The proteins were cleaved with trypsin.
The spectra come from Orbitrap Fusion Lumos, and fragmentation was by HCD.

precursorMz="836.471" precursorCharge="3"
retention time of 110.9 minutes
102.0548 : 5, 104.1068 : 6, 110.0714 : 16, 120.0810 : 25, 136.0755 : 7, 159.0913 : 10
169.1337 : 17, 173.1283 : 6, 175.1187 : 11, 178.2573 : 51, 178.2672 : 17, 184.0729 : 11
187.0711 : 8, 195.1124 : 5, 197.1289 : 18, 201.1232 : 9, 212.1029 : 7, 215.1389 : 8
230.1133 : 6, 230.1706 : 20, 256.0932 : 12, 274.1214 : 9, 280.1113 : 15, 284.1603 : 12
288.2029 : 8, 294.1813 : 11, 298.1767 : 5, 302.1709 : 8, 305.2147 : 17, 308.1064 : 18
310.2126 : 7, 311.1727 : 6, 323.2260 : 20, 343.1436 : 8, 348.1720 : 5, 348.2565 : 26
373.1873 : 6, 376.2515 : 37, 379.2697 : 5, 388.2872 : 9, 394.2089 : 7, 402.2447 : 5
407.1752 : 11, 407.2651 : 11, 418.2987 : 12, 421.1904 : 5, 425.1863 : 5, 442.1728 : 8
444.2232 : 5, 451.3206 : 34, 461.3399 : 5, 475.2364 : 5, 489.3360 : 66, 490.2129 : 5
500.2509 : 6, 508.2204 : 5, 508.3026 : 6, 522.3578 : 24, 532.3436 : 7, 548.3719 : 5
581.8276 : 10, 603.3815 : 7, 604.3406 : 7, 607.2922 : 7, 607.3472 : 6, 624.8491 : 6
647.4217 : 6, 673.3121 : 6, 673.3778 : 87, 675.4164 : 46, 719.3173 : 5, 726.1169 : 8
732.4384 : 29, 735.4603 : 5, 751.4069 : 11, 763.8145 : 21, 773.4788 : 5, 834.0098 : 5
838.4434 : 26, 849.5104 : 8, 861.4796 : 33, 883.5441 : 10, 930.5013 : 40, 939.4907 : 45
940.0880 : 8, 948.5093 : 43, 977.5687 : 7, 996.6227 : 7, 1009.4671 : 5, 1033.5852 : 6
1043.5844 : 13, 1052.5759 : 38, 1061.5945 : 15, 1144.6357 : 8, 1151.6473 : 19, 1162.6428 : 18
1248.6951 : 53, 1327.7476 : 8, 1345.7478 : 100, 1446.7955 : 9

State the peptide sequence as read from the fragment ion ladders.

From precursor m/z 836.471 and charge 3+, the neutral mass comes to 2506.391 Da.

Reading the y ions from the C-terminus, with water plus a proton (19.018) as the start:
y1 175.1187: +156.1009 = R
y2 288.2029: +113.0842 = L/I
y(n) 402.2447: +114.0418 = perhaps N, or G + G
y(n) 604.3406: +202.0959 = a gap, perhaps A + M, or T + T
y(n) 751.4069: +147.0663 = F
y(n) 838.4434: +87.0365 = S
y(n) 939.4907: +101.0473 = T
y(n) 1052.5759: +113.0852 = L/I
y(n) 1151.6473: +99.0714 = V
y(n) 1248.6951: +97.0478 = P
y(n) 1345.7478: +97.0527 = P
y(n) 1446.7955: +101.0477 = T
Gap from the last y ion to MH+: 1060.60 = a stretch that the mass alone does not identify

b series, reading in from the N-terminus, initial value a proton (1.007):
b1 376.2515: +375.2442 = A with the terminal +304.21
b2 489.3360: +113.0845 = L/I
b3 675.4164: +186.0804 = W
b4 732.4384: +57.0220 = G
b5 861.4796: +129.0412 = E
b6 948.5093: +87.0297 = S
b7 1061.5945: +113.0852 = L/I
b8 1162.6428: +101.0483 = T

Combined: (+304.21)-ALWGESLTPPVLTSF<202.0959><114.0418>LR. These steps give only the mass of each gap. Read L as L or I.

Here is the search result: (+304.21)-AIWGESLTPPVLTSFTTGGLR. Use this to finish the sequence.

- TT: calculated 202.095, observed 202.0959
- GG: calculated 114.043, observed 114.0418
The peptide's calculated mass is 2506.376 Da.

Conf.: high
Peak annotations:
175.1187	y1
288.2029	y2
402.2447	y4
604.3406	y6
751.4069	y7
838.4434	y8
939.4907	y9
1052.5759	y10
1151.6473	y11
1248.6951	y12
624.8491	y12++
1345.7478	y13
673.3778	y13++
1446.7955	y14
376.2515	b1
489.3360	b2
675.4164	b3
732.4384	b4
861.4796	b5
948.5093	b6
1061.5945	b7
1162.6428	b8
1327.7476	y13-H2O
930.5013	b6-H2O
1043.5844	b7-H2O
1144.6357	b8-H2O
348.2565	a1
461.3399	a2
647.4217	a3
169.1337	int. PV-CO
173.1283	int. SL-CO
187.0711	int. GE
195.1124	int. PP
197.1289	int. PV
201.1232	int. SL
215.1389	int. LT
284.1603	int. SLT-H2O
294.1813	int. PPV
302.1709	int. SLT
310.2126	int. PVL
407.2651	int. PPVL
102.0548	Imm-E
120.0810	Imm-F
159.0913	Imm-W
305.2147	whole tag